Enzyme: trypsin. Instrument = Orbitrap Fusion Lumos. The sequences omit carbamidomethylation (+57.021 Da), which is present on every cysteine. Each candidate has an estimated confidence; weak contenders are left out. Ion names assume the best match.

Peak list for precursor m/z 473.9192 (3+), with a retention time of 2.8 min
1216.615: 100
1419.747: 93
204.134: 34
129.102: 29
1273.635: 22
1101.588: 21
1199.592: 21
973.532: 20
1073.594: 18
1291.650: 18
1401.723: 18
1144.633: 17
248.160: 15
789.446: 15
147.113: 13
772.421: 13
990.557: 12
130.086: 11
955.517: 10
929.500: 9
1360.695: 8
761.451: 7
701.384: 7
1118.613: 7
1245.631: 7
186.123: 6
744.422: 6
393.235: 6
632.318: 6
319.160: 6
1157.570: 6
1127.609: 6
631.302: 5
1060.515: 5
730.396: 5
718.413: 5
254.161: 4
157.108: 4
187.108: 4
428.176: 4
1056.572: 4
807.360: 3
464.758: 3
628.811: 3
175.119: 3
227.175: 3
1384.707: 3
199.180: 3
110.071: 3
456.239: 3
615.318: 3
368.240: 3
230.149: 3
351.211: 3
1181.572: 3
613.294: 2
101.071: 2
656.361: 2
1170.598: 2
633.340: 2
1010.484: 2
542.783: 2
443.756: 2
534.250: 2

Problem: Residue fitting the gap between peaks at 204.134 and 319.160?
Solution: A gap of 115.026 fits aspartate (D), residue mass 115.027.

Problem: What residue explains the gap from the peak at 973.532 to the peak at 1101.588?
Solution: Observed difference: 128.056. Matching residue: glutamine (Q). Residue mass: 128.059.

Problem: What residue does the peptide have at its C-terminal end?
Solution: K, that is, lysine.

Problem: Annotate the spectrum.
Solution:
b11	1216.615
precursor	1419.747
y2	204.134
y1-H2O	129.102
b12	1273.635
b10	1101.588
b11-NH3	1199.592
b9	973.532
a10	1073.594
b7	789.446
y1	147.113
b7-NH3	772.421
y1-NH3	130.086
b9-H2O	955.517
a7	761.451
b6-NH3	701.384
y12-H2O	1245.631
y2-H2O	186.123
b3-NH3	393.235
y12 2+	632.318
y3	319.160
y6	631.302
b6	718.413
b2	254.161
y2-NH3	187.108
PSQD internal	428.176
b12-NH3 2+	628.811
PRP internal	351.211
y6-H2O	613.294
immonium Q	101.071
y10	1010.484
b10-NH3 2+	542.783
b8 2+	443.756
y5	534.250

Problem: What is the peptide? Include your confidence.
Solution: RPRPPNAPSQDGK
P(correct): 99%

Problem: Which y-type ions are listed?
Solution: y1, y2, y3, y5, y6, y10 and y12.

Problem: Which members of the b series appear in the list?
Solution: b2, b6, b7, b8, b9, b10, b11 and b12.

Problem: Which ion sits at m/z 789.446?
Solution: Identity of m/z 789.446: b7 - the first 7 residues (RPRPPNA), charge 1+.